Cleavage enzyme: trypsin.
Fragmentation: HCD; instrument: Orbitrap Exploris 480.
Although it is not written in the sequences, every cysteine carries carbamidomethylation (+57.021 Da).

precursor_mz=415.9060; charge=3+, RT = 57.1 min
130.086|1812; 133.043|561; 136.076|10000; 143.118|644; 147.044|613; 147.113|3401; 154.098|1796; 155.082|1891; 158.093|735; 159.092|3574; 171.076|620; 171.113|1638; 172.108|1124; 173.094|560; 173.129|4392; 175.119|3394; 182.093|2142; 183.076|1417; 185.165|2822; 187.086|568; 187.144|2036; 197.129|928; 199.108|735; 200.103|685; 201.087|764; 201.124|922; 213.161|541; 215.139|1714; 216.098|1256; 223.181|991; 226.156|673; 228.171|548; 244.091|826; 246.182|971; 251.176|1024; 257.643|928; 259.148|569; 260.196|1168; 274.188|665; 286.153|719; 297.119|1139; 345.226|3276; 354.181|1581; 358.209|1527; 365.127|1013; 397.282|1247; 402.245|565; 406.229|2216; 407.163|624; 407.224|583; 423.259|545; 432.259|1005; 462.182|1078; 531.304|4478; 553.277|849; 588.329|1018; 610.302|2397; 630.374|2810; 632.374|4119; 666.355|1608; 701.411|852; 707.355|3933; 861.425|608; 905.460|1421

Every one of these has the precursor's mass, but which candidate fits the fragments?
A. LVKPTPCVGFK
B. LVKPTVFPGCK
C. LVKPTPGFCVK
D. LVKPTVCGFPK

C fits best.

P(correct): 99%
Peak annotations:
m/z 707.355: y(6)
m/z 147.113: y(1)
m/z 185.165: a(2)
m/z 610.302: y(5)
m/z 130.086: y(1)-17
m/z 354.181: y(6)^2+
m/z 905.460: y(8)
m/z 246.182: y(2)
m/z 553.277: y(4)
m/z 133.043: immonium C(cam)
m/z 228.171: y(2)-18
m/z 213.161: b(2)